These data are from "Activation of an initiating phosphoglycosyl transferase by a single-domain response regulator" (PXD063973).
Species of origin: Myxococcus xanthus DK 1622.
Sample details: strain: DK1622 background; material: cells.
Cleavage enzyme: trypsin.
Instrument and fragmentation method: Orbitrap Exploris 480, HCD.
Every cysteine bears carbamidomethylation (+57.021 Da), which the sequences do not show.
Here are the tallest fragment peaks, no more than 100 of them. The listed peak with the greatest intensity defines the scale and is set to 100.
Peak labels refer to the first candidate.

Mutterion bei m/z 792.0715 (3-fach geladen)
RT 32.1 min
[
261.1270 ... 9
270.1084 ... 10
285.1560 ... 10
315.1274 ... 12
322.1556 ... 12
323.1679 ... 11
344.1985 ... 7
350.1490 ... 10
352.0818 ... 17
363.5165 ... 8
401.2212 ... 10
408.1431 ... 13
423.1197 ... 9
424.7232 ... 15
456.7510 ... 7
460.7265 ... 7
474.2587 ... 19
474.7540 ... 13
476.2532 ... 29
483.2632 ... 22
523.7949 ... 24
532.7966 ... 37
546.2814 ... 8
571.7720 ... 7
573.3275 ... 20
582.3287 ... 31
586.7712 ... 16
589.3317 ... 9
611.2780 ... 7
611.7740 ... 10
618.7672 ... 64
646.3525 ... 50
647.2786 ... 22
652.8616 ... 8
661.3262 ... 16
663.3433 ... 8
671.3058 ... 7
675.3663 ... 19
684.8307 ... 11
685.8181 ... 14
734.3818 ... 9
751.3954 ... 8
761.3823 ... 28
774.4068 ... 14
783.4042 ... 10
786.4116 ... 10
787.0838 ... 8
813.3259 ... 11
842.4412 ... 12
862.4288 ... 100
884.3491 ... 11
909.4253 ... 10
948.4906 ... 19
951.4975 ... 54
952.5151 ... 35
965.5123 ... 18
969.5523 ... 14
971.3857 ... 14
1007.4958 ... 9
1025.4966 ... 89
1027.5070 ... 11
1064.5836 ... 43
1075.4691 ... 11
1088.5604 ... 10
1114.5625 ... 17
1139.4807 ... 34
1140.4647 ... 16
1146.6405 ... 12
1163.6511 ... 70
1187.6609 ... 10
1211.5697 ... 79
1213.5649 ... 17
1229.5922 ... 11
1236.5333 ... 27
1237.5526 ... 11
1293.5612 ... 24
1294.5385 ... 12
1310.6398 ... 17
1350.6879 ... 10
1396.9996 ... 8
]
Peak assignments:
* 270.1084 = int(PGD)
* 322.1556 = int(WY-28)
* 350.1490 = int(WY)
* 424.7232 = b8-18^2
* 474.2587 = b9-18^2
* 474.7540 = b9-17^2
* 476.2532 = y4
* 483.2632 = b9^2
* 523.7949 = b10-18^2
* 532.7966 = b10^2
* 573.3275 = b11-18^2
* 582.3287 = b11^2
* 589.3317 = y5
* 646.3525 = y6
* 675.3663 = b12^2
* 761.3823 = y7
* 786.4116 = p-17^3
* 862.4288 = y8
* 948.4906 = b9-17
* 965.5123 = b9
* 1025.4966 = y9
* 1064.5836 = b10
* 1114.5625 = y20-18^2
* 1146.6405 = b11-17
* 1163.6511 = b11
* 1211.5697 = y10
* 1310.6398 = y11
Interpretation: QAQLRPGDVVVWYTDGLTEAR (confidence 90%)
PTMs: none
Chemical formula: C105H164N30O33
Mass error: -6.3 ppm
Share of listed intensity explained: 52%
Backbone bonds with an ion: 9 of 20
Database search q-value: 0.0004
Protein: HAMP domain protein (MXAN_4562, Q1D3P3)
Residues whose order the peaks leave open: Q1-V9, T18-R21